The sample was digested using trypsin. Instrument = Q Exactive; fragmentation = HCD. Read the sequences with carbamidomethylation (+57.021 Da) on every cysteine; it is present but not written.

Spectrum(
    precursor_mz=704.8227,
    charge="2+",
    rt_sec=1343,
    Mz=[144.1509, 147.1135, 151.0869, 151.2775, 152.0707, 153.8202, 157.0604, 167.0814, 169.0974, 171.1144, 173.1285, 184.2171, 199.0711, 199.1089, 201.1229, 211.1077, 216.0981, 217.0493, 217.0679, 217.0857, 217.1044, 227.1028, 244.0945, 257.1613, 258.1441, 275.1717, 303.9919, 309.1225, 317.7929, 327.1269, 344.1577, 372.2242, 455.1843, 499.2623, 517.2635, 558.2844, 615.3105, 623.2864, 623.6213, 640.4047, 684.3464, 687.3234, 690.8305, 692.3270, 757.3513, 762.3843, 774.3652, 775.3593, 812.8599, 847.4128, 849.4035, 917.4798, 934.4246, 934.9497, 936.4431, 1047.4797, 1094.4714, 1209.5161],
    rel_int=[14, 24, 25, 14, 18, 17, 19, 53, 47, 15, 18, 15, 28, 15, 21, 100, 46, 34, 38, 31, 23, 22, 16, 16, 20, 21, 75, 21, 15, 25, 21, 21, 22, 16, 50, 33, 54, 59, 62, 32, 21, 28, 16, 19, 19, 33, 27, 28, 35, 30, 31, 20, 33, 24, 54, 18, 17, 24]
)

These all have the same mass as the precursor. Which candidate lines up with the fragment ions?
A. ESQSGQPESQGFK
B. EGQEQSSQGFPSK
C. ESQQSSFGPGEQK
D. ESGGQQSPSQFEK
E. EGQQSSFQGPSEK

ESQQSSFGPGEQK, candidate C. Matches (b and y ions) = 2 for A, 1 for B, 8 for C, 2 for D and 2 for E.

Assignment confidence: 99%
Assignments:
| m/z | ion |
|---|---|
| 147.11 | y1 |
| 275.17 | y2 |
| 558.28 | y5 |
| 615.31 | y6 |
| 762.38 | y7 |
| 849.40 | y8 |
| 936.44 | y9 |
| 217.09 | b2 |
| 257.16 | y2-H2O |
| 258.14 | y2-NH3 |
| 1047.48 | y10-NH3 |
| 199.07 | b2-H2O |
| 327.13 | b3-H2O |
| 455.18 | b4-H2O |
| 344.16 | SQQ internal |